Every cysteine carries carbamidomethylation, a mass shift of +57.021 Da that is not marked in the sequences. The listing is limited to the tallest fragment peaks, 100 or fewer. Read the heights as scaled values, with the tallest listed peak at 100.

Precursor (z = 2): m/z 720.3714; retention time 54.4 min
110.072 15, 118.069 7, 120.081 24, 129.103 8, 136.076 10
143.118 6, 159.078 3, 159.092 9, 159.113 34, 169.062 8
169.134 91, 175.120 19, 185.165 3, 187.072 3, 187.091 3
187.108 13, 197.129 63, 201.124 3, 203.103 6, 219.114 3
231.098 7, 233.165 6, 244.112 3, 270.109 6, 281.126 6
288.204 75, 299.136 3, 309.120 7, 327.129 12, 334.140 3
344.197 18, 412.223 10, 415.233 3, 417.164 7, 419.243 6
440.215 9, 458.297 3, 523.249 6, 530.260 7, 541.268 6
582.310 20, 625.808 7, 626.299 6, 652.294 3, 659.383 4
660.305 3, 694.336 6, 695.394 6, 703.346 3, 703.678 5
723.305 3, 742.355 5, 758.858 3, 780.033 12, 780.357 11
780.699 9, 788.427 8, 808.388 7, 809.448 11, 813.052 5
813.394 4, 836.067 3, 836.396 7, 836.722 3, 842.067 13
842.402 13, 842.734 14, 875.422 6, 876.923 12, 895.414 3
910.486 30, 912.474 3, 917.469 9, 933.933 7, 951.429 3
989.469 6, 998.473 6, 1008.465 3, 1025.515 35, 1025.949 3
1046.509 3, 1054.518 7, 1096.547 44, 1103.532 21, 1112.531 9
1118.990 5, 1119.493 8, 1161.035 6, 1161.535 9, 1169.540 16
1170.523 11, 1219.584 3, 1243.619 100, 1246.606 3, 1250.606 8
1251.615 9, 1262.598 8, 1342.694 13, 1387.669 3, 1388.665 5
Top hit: PVFADTNIYMLR
P(correct): 99%
Molecular formula: C66H102N16O18S
Calculated monoisotopic mass: 1438.7279 Da
Mass error: +0.3 ppm
Bond coverage: 11 of 11
From protein: Histone-lysine N-methyltransferase SMYD1 (SMYD1, Q8NB12)
Location: 341-352
Precursor neutral mass: 1438.728 Da
Residues whose order the peaks leave open: none
Peak assignments:
Imm-F	120.081
Imm-Y	136.076
int(AD-CO)	159.078
a2	169.134
y1	175.120
int(AD)	187.072
b2	197.129
int(FA)	219.114
y2	288.204
int(FAD)	334.140
b3	344.197
b4	415.233
y3	419.243
b5	530.260
y4	582.310
y5	695.394
y6	809.448
y7	910.486
y8	1025.515
y9	1096.547
y10	1243.619
y11	1342.694

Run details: Taxonomy: Homo sapiens. The technique used to fragment the peptides was HCD.